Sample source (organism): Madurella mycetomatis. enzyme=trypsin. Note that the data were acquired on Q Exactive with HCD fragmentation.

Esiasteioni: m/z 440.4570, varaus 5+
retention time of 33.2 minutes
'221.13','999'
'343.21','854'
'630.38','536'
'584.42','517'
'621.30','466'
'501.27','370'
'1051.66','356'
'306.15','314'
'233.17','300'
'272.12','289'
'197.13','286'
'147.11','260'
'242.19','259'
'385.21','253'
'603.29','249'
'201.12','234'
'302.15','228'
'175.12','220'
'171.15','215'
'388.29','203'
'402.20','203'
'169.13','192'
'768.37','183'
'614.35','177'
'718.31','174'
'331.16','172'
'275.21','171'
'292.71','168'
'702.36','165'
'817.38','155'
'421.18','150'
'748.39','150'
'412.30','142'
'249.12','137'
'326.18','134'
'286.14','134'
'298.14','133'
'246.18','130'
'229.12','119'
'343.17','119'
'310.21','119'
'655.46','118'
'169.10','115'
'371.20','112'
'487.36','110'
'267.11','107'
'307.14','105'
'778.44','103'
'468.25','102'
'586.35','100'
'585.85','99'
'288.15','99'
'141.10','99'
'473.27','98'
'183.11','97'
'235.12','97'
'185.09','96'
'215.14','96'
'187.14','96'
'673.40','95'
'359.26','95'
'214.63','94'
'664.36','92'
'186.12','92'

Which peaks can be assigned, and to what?
147.11	y1 +K
275.21	y2 +K
388.29	y3 +L
487.36	y4 +V
584.42	y5 +P
292.71	y5^2+
655.46	y6 +A
1051.66	y10
630.38	y12^2+ +AH
331.16	b3 +SKD
402.20	b4 +A
501.27	b5 +V
614.35	b6 +I
585.85	y11-H2O^2+
586.35	y11-NH3^2+
473.27	a5
286.14	int. DAV
298.14	int. PAE
306.15	int. PAH
310.21	int. PVL
421.18	int. DPAH
468.25	int. PAEVA
603.29	int. PAHPAE

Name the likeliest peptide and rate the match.
SKDAVIIDPAHPAEVAPVLKK
Posterior probability: 0.99

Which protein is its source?
hydroxyacylglutathione hydrolase (MMYC01_204199, A0A175W4D4), residues 25 to 45.

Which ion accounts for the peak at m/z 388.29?
The ion y3 accounts for m/z 388.29: the last 3 residues (LKK), charge 1+.